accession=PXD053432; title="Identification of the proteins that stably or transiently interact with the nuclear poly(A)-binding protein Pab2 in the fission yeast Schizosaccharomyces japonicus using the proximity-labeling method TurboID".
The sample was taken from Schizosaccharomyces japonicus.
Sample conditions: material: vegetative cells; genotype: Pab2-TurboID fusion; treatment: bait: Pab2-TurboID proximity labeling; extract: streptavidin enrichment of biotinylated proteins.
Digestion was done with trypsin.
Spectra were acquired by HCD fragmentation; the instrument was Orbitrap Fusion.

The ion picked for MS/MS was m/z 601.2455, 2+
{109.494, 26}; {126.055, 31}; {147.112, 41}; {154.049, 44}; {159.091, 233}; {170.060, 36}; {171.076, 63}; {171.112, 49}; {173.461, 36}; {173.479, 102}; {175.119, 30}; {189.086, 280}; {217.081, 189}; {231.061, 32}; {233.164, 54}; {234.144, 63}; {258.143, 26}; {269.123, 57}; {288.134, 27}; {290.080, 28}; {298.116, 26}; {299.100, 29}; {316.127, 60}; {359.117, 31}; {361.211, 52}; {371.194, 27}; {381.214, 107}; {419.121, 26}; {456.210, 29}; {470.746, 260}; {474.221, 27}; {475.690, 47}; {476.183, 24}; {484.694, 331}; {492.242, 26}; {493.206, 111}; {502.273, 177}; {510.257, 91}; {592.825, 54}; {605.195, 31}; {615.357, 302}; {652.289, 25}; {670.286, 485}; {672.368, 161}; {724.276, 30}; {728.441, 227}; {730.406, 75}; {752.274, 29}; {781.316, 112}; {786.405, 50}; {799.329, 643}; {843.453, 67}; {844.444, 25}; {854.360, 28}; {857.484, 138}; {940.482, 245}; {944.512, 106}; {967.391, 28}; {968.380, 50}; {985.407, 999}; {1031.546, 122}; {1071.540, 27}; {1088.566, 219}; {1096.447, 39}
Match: SEWEC(+57.02)EFSK
Assignment confidence: 99%
PTMs: carbamidomethylation on C5; Formula: C52H72N12O19S; Precursor error: +0.6 ppm; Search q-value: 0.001; Protein: Uncharacterized protein (SJAG_04962, B6K882); Location: 11-19
Peak annotations: y1 at 147.112, immonium W at 159.091, a2 at 189.086, b2 at 217.081, y2 at 234.144, int. EW-CO at 288.134, int. EC(+57.02) at 290.080, int. EW-H2O at 298.116, int. EW at 316.127, y3 at 381.214, int. EC(+57.02)E at 419.121, y7-NH3^2 at 484.694, y4-H2O at 492.242, y7^2 at 493.206, y4 at 510.257, y5 at 670.286, y6-H2O at 781.316, y6 at 799.329, y7-H2O at 967.391, y7-NH3 at 968.380, y7 at 985.407, y8-H2O at 1096.447